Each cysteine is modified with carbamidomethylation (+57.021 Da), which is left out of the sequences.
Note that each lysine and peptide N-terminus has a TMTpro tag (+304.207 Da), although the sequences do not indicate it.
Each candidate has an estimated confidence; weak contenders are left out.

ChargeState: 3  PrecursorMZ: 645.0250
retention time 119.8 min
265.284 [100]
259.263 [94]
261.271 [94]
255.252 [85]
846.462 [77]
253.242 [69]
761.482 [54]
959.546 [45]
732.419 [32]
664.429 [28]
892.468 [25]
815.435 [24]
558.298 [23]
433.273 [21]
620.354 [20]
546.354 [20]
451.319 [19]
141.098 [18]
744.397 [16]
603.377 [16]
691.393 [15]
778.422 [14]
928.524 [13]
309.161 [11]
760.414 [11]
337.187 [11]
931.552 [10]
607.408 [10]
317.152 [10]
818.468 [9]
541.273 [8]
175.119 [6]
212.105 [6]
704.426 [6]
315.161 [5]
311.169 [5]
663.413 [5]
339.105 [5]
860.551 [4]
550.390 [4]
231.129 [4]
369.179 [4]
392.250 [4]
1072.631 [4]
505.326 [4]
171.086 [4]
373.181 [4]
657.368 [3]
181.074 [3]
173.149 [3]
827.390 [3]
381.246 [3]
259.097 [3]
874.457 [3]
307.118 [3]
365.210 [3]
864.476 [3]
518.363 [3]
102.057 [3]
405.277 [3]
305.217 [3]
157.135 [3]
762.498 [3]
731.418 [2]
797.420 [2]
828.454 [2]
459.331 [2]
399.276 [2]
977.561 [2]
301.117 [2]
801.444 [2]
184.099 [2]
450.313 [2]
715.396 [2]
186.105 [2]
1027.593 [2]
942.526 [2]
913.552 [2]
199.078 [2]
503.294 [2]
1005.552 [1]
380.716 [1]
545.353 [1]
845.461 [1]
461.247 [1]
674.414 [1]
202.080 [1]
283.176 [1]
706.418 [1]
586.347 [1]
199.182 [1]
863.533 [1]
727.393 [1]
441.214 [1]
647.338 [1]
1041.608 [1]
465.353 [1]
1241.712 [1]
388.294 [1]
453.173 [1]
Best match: SLDASNLLASVPASQR 0.99
Modifications: only the fixed ones; Theoretical neutral mass: 1932.0601 Da; Share of listed intensity explained: 18%; Cleavages seen: 13 of 15; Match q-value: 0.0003; Observed mass: 1932.053 Da; Termini: one end was not made by the enzyme
Identified fragments: y1 = 175.119 | y4²⁺ = 231.129 | y3-NH3 = 373.181 | b1 = 392.250 | y4 = 461.247 | b2 = 505.326 | y5-NH3 = 541.273 | y5 = 558.298 | b3 = 620.354 | y6 = 657.368 | b4 = 691.393 | y7 = 744.397 | b5-H2O = 760.414 | b5 = 778.422 | y8-H2O = 797.420 | y8 = 815.435 | a6 = 864.476 | b6-H2O = 874.457 | b6 = 892.468 | y9 = 928.524 | a7 = 977.561 | b7 = 1005.552 | y10 = 1041.608

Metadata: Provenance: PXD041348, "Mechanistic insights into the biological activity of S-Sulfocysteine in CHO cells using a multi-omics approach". The sample was taken from Cricetulus griseus. Sample conditions: run type: fraction series; strain: CHO-K1 GS; material: cells; extract: tryptic peptides, high pH reversed-phase fraction; fraction: fraction 3. Proteolysis was carried out with trypsin. Instrument for these spectra: timsTOF Pro.